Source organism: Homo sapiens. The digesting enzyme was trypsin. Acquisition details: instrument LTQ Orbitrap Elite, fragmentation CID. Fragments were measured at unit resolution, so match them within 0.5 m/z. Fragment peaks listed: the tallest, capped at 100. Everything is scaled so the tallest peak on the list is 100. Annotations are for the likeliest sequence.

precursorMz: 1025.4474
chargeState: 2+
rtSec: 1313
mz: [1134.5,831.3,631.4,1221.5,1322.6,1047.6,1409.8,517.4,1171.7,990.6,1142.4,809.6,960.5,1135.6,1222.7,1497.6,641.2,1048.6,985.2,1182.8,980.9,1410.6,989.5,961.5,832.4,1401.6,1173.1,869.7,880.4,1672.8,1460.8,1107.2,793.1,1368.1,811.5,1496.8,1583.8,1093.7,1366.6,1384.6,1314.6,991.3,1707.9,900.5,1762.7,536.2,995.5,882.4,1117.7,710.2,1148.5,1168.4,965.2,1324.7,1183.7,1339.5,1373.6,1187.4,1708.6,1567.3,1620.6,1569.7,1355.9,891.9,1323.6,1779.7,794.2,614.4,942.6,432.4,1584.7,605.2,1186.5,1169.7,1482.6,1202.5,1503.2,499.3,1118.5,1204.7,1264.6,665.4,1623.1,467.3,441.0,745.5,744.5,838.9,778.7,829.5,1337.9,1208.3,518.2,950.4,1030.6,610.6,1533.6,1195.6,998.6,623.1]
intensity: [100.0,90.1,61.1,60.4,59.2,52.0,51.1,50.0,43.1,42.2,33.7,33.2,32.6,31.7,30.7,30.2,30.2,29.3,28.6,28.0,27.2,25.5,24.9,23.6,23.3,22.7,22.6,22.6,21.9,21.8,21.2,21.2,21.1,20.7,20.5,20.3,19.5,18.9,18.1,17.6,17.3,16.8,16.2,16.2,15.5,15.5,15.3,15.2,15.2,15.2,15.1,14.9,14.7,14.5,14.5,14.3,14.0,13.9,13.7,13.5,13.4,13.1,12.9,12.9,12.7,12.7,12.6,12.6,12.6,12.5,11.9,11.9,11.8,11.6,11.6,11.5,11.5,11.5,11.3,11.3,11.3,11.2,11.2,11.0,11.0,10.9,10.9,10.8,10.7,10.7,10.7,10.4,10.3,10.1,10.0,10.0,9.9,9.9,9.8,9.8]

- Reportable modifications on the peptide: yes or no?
  None to report.

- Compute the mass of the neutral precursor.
  2048.880 Da, where the mass equals 2 times (m/z − 1.00728).

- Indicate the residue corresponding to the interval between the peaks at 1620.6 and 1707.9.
  A gap of 87.3 fits serine (S), residue mass 87.0.

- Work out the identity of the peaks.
  467.3 = b4, 499.3 = y5-H2O, 517.4 = y5, 518.2 = y5 isotope, 536.2 = b5-H2O, 614.4 = y6-NH3, 623.1 = b6-H2O, 631.4 = y6, 641.2 = b6, 710.2 = b7-H2O, 744.5 = y7, 829.5 = b8, 831.3 = y8, 832.4 = y8 isotope, 900.5 = y18²⁺, 960.5 = y9, 961.5 = y9 isotope, 1047.6 = y10, 1048.6 = y10 isotope, 1134.5 = y11, 1135.6 = y11 isotope, 1221.5 = y12, 1222.7 = y12 isotope, 1322.6 = y13, 1323.6 = y13 isotope, 1401.6 = b14-H2O, 1409.8 = y14, 1410.6 = y14 isotope, 1496.8 = y15, 1533.6 = b15, 1583.8 = y16, 1584.7 = y16 isotope, 1620.6 = b16, 1707.9 = b17

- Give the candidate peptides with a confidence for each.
  - SYSESSSTSSSESLNSSAPR [near certain]

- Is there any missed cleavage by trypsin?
  No.

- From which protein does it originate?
  Protein HEG homolog 1 (HEG1, Q9ULI3), residues 506 to 525.

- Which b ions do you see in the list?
  b4, b6, b8, b15, b16 and b17.

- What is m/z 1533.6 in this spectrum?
  m/z 1533.6 corresponds to b15, i.e. the first 15 residues (SYSESSSTSSSESLN), charge 1+.